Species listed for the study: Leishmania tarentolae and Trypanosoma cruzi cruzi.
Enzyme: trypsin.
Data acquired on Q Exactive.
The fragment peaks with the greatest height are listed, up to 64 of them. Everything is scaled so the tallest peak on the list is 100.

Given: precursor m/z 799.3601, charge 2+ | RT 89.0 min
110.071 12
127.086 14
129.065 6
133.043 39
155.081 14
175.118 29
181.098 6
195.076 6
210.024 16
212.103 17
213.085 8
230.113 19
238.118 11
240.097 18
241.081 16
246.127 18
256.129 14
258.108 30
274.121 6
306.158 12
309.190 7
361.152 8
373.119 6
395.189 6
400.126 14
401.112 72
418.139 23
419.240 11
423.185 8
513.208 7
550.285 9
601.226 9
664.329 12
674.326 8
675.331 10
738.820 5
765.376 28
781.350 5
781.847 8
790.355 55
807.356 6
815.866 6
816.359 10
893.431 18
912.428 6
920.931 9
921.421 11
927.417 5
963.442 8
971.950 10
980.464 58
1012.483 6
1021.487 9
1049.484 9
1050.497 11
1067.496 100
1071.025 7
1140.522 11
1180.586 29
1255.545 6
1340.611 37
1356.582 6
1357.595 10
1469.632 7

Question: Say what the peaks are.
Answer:
- 133.043: Imm-C(cam)
- 175.118: y1
- 230.113: a2
- 240.097: b2-18
- 241.081: b2-17
- 246.127: int C(+57.02)L-28
- 258.108: b2
- 274.121: int C(+57.02)L
- 306.158: y2
- 361.152: int C(+57.02)LS
- 400.126: b3-18
- 401.112: b3-17
- 418.139: b3
- 419.240: y3
- 513.208: b4-18
- 550.285: y4
- 601.226: b5-17
- 664.329: y5
- 765.376: y6
- 790.355: precursor-18^2
- 893.431: y7
- 963.442: y8-17
- 980.464: y8
- 1049.484: y9-18
- 1067.496: y9
- 1180.586: y10
- 1340.611: y11

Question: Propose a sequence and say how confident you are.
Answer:
1. QEC(+57.02)LSSQTNMLMR [99%]

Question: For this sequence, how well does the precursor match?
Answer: The calculated value is m/z 799.3602, and the resulting error is -0.1 ppm.

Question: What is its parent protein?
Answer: NIPSNAP domain-containing protein (C3747_76g208, A0A2V2WPA4, Trypanosoma cruzi), residues 97 to 109; the same sequence is also encoded elsewhere (other genes: 2).